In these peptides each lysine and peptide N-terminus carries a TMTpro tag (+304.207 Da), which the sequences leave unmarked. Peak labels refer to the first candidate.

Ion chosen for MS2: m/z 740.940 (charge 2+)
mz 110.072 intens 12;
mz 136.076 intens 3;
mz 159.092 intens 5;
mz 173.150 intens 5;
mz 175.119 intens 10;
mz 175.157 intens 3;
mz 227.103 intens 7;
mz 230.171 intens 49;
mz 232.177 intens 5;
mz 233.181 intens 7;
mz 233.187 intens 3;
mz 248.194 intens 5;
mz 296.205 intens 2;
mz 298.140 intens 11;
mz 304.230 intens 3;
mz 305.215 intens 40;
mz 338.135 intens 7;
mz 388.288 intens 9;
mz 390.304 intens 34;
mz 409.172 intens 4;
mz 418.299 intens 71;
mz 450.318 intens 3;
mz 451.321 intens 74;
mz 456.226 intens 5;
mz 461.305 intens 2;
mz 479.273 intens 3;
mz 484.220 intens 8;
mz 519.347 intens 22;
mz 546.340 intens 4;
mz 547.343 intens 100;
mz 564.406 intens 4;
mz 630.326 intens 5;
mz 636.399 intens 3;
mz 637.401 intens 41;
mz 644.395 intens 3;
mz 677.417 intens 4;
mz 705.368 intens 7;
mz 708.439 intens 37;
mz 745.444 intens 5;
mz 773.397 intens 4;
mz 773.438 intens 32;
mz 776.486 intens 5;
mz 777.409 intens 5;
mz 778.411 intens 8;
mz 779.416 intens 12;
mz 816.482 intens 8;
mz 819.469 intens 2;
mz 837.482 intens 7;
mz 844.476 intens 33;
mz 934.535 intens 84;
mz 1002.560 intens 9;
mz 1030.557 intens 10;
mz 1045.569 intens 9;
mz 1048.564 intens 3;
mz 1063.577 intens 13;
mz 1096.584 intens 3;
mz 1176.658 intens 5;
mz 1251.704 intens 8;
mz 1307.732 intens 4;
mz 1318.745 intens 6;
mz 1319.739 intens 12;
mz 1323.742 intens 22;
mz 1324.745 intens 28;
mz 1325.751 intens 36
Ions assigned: imm W at 159.092, int(EP) at 227.103, int(PEA) at 298.140, whole tag at 305.215, a(1) at 390.304, b(1) at 418.299, y(1) at 451.321, int(PEAW) at 484.220, a(2) at 519.347, b(2) at 547.343, y(2) at 637.401, b(3) at 644.395, y(3) at 708.439, a(4) at 745.444, b(4) at 773.438, a(5) at 816.482, y(4)-H2O at 819.469, y(4) at 837.482, b(5) at 844.476, y(5) at 934.535, a(6) at 1002.560, b(6) at 1030.557, y(6)-H2O at 1045.569, y(6) at 1063.577
Sequence: LEPEAWK [confident]
Formula: C57[13C]14H111N11[15N]4O18; Cleavages seen: 6 of 6; From protein: Phosphatidylinositol transfer protein alpha isoform (Pitpna, P53810); Protein's organism: Mus musculus; Precursor neutral mass: 1479.865 Da

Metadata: In terms of species, the sample is from Mus musculus. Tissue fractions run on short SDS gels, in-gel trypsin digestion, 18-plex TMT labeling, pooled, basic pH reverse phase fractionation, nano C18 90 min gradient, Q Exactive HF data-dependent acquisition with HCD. Conditions of this sample: material: heart tissue; fraction: 40. Proteolysis was carried out with trypsin. Spectra from Q Exactive HF, fragmentation method HCD.